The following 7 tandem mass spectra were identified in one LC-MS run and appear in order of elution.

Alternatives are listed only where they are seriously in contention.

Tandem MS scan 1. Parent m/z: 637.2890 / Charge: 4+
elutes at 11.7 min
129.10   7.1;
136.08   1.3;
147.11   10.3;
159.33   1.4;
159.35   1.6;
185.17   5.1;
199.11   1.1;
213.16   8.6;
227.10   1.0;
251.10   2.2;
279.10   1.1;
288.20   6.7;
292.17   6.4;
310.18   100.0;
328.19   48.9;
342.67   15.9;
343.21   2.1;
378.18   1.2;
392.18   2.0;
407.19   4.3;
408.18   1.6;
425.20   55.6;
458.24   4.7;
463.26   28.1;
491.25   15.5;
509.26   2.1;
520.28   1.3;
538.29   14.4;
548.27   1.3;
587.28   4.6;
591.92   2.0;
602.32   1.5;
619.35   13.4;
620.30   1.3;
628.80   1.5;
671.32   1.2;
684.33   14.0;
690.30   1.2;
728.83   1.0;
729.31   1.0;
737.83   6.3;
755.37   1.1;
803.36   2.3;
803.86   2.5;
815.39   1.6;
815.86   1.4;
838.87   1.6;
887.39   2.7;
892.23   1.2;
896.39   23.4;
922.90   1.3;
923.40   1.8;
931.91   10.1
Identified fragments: 343.21 = y3 | 458.24 = y4 | 587.28 = y5 | 684.33 = y6 | 342.67 = y6^2 | 755.37 = y7 | 815.86 = y15^2 | 671.32 = b6 | 408.18 = b8^2 | 737.83 = b14^2 | 803.36 = b15^2 | 838.87 = b16^2 | 896.39 = b17^2 | 931.91 = b18^2 | 728.83 = b14-H2O^2 | 729.31 = b14-NH3^2 | 887.39 = b17-H2O^2 | 922.90 = b18-H2O^2 | 923.40 = b18-NH3^2 | 803.86 = b15^2 iso1
Best hit: AGRQEESGTADRTDMADAPEDAPR
P(correct): 90%

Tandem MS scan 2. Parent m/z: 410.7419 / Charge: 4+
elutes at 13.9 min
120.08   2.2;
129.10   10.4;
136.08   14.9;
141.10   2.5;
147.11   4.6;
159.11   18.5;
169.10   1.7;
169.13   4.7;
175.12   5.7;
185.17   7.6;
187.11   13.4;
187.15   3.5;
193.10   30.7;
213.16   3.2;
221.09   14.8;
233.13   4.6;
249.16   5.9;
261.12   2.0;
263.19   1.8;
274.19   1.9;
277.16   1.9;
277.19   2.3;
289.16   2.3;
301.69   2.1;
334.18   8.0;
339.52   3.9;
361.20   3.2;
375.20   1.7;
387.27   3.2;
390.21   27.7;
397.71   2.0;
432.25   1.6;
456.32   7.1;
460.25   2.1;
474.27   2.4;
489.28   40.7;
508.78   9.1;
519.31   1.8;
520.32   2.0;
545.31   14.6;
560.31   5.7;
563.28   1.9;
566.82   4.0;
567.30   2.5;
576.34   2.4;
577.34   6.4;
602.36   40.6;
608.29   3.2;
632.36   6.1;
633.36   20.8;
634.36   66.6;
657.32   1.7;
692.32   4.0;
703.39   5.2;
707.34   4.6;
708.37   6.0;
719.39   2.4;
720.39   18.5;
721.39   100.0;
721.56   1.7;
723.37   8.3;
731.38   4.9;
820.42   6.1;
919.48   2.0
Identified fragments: 147.11 = y1 | 563.28 = y6 | 692.32 = y7 | 820.42 = y8 | 919.48 = y9 | 460.25 = y9^2 | 508.78 = y10^2 | 339.52 = y10^3 | 456.32 = b4 | 277.19 = b5^2 | 129.10 = y1-H2O | 703.39 = b14-NH3^2 | 187.15 = a2
Best hit: TIKLPAPVKEGNSSAK
P(correct): 90%
Likely interfering peptide: LYAVAER (2+, m/z 411.23): 175.12 = y1 | 277.16 = b2 | 375.20 = y3 | 474.27 = y4 | 545.31 = y5 | 708.37 = y6

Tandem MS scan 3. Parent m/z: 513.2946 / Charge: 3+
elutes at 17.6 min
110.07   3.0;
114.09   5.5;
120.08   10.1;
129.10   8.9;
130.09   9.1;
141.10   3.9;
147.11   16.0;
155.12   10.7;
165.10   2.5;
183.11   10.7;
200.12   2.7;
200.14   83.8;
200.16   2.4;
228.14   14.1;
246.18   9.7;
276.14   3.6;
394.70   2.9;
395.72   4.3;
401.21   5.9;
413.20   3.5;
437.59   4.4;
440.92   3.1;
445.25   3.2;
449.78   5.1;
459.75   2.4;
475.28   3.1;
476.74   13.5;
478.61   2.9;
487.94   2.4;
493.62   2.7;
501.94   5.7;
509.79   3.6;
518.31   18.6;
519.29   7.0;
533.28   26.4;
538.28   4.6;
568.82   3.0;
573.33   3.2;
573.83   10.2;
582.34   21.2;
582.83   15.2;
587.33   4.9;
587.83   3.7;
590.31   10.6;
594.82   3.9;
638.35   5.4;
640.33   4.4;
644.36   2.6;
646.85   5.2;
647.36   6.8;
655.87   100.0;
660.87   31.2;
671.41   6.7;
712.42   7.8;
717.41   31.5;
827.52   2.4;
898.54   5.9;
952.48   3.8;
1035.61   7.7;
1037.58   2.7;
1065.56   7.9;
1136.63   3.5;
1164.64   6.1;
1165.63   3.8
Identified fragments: 147.11 = y1 | 246.18 = y2 | 671.41 = y6 | 827.52 = y7 | 898.54 = y8 | 449.78 = y8^2 | 1035.61 = y9 | 518.31 = y9^2 | 582.34 = y10^2 | 655.87 = y11^2 | 437.59 = y11^3 | 712.42 = y12^2 | 475.28 = y12^3 | 228.14 = b2 | 590.31 = b10^2 | 646.85 = b11^2 | 129.10 = y1-H2O | 130.09 = y1-NH3 | 509.79 = y9-NH3^2 | 573.33 = y10-H2O^2 | 573.83 = y10-NH3^2 | 647.36 = y11-NH3^2 | 200.14 = a2 | 276.14 = internal FQ | 413.20 = internal FQH | 110.07 = imm H | 120.08 = imm F
Best hit: NIFQHARPSQLVK
P(correct): 99%

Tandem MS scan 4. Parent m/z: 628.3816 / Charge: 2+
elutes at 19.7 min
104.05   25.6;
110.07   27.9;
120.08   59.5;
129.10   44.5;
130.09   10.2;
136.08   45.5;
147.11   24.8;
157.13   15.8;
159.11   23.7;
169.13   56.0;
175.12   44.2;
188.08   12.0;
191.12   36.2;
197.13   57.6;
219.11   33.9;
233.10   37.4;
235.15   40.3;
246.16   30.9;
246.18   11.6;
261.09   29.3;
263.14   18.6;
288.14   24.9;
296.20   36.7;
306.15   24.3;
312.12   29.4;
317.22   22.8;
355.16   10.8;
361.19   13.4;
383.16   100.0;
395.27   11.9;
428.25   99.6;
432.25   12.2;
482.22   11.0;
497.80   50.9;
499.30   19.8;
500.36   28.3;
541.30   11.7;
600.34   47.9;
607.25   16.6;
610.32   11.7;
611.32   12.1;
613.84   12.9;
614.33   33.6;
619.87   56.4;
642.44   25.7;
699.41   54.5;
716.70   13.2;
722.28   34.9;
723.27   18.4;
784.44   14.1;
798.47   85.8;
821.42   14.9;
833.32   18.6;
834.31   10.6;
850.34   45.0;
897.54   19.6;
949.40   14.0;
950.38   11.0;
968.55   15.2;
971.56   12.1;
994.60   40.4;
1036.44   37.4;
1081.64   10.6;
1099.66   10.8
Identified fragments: 175.12 = y1 | 642.44 = y6 | 1099.66 = y11 | 499.30 = b5 | 614.33 = b6 | 784.44 = b8 | 968.55 = b10 | 1081.64 = b11 | 619.87 = prec-NH3^2
Best hit: RVAATDAVIAIR
P(correct): 90%
Likely interfering peptide: MEPVVVTAPPSK (2+, m/z 627.85): 147.11 = y1 | 261.09 = b2 | 428.25 = y4 | 600.34 = y6 | 699.41 = y7 | 798.47 = y8 | 897.54 = y9 | 994.60 = y10

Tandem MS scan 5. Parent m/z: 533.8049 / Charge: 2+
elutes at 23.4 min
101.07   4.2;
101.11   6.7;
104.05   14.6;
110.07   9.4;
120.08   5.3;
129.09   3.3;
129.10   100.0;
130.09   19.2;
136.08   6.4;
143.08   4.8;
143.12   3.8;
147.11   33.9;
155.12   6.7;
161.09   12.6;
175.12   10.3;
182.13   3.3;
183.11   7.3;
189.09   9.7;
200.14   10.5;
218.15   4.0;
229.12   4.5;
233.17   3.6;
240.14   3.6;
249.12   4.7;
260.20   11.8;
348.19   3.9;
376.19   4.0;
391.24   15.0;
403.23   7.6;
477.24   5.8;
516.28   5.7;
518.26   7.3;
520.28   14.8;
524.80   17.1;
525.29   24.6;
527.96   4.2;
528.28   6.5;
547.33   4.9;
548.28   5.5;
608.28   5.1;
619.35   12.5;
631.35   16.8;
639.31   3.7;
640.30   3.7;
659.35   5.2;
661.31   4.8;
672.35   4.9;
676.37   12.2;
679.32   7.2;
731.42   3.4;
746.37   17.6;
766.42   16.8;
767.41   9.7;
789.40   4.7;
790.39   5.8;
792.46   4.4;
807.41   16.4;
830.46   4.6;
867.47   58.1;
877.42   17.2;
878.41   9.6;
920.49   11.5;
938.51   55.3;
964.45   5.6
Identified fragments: 147.11 = y1 | 260.20 = y2 | 391.24 = y3 | 520.28 = y4 | 619.35 = y5 | 766.42 = y6 | 867.47 = y7 | 938.51 = y8 | 200.14 = b2 | 547.33 = b5 | 676.37 = b6 | 807.41 = b7 | 920.49 = b8 | 129.10 = y1-H2O | 130.09 = y1-NH3 | 182.13 = b2-H2O | 183.11 = b2-NH3 | 659.35 = b6-NH3 | 789.40 = b7-H2O | 101.11 = a1 | 524.80 = prec-H2O^2 | 525.29 = prec-NH3^2 | 229.12 = internal VE | 249.12 = internal TF | 348.19 = internal TFV | 376.19 = internal FVE | 104.05 = imm M | 120.08 = imm F
Best hit: KATFVEMLK
P(correct): 99%

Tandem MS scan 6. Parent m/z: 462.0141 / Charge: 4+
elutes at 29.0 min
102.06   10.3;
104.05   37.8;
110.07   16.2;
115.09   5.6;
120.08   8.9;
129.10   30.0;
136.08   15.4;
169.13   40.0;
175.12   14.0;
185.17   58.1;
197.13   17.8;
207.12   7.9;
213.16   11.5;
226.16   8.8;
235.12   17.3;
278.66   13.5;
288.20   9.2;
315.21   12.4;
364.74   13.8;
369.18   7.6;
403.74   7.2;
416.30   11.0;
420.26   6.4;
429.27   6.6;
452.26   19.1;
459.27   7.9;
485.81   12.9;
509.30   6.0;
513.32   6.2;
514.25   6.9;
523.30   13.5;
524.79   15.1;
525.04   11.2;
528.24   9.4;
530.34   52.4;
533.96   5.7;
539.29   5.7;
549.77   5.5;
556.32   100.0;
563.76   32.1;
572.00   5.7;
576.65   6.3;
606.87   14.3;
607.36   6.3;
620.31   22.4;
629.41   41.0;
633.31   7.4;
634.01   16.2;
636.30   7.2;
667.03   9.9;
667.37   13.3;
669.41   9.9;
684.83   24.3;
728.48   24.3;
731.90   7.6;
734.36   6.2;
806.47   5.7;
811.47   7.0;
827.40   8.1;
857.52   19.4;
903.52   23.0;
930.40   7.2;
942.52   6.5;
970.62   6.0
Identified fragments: 175.12 = y1 | 459.27 = y4 | 556.32 = y5 | 278.66 = y5^2 | 669.41 = y6 | 806.47 = y7 | 403.74 = y7^2 | 903.52 = y8 | 452.26 = y8^2 | 606.87 = y11^2 | 572.00 = y15^3 | 633.31 = b5 | 942.52 = b8 | 539.29 = y5-NH3 | 102.06 = imm E | 104.05 = imm M | 110.07 = imm H | 120.08 = imm F
Best hit: MPKFEPVLPHIPGQVR
P(correct): 99%
Likely interfering peptide: VIPVGDKHEEYALEVVNKLR (5+, m/z 462.46): 213.16 = b2 | 288.20 = y2 | 416.30 = y3 | 530.34 = y4 | 629.41 = y5 | 728.48 = y6 | 857.52 = y7

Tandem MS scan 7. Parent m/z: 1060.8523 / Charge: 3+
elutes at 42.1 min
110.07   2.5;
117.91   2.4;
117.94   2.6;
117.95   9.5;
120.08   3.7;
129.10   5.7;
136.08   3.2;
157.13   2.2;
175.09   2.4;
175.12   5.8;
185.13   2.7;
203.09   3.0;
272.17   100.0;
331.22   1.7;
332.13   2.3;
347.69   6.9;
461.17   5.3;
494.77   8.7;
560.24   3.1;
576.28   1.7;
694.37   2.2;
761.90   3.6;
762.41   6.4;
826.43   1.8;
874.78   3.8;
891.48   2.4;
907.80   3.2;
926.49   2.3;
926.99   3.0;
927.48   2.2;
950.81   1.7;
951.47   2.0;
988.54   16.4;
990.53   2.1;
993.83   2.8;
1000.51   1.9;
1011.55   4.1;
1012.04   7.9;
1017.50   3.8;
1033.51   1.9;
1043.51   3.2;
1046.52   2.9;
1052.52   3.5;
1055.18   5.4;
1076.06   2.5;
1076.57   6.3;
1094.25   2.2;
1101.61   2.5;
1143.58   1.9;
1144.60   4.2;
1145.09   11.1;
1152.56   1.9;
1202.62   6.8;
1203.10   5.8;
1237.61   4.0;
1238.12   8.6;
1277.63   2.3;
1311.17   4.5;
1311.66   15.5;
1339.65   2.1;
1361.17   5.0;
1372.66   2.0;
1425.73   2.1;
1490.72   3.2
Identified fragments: 175.12 = y1 | 331.22 = y2 | 694.37 = y5 | 347.69 = y5^2 | 1425.73 = y12 | 761.90 = y13^2 | 826.43 = y14^2 | 926.49 = y16^2 | 1011.55 = y18^2 | 1076.06 = y19^2 | 1144.60 = y20^2 | 1237.61 = y22^2 | 1311.17 = y23^2 | 203.09 = b2 | 332.13 = b3 | 461.17 = b4 | 560.24 = b5 | 175.09 = a2 | 1055.18 = prec-NH3^3 | 110.07 = imm H | 120.08 = imm F | 136.08 = imm Y | 762.41 = y13^2 iso1 | 926.99 = y16^2 iso1 | 1076.57 = y19^2 iso1 | 1238.12 = y22^2 iso1
Best hit: MAEEVFADHEGITVEPFSGLLVDYAERR
P(correct): 99%

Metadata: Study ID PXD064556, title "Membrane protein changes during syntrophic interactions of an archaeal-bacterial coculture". Organisms in this study: Nitratidesulfovibrio vulgaris str. Hildenborough and Methanococcus maripaludis S2. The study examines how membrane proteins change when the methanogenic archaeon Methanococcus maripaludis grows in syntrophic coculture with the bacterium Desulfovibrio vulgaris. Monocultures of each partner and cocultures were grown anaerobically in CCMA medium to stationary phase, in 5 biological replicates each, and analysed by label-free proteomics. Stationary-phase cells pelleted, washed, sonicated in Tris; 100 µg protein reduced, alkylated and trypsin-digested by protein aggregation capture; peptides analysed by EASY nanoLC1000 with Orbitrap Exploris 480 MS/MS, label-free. Experimental condition: material: whole cells; medium: CCMA medium, anaerobic, 37 °C; time: stationary phase. Protease used: trypsin. MS instrument: Orbitrap Exploris 480 | fragmentation: HCD.